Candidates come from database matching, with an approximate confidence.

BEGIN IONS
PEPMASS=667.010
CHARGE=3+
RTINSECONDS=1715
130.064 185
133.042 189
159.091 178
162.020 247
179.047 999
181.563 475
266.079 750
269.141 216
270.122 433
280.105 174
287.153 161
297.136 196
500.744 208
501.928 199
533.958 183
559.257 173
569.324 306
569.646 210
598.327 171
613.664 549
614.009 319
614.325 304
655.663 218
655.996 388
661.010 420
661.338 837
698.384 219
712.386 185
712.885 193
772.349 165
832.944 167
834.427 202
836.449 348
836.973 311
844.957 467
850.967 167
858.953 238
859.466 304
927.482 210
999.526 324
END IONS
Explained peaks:
179.047  y1 +C[Carbamidomethyl]
266.079  y2 +S
999.526  y9
500.744  b7++
614.325  b9++ +KV
834.427  y14-NH3++
297.136  b2-H2O
858.953  b14-NH3++
661.338  precursor-NH3+++
133.042  imm. C(cam)
159.091  imm. W
Possible identities:
1) QWQRNMRKVRGPPVSC[Carbamidomethyl] 0.90
Modifications: carbamidomethylation on C16 | Formula: C84H139N31O22S2 | Calculated mass: 1998.0152 Da | Matched intensity: 36% | Bond coverage: 4 of 15 | Protein match: Lactotransferrin (LTF, P02788) | Location: 40-55 | Taxon: Homo sapiens | Observed mass: 1998.008 Da | Residues the ladder does not order: Q1-R7, K8-V9, R10-V14

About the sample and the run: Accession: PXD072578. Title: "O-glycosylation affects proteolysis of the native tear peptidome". Sample origin: Homo sapiens. Sample conditions: material: tear fluid; extract: endogenous peptides (10 kDa filtrate). Enzyme: none (no digestion step). Spectra from Orbitrap Eclipse, fragmentation method HCD.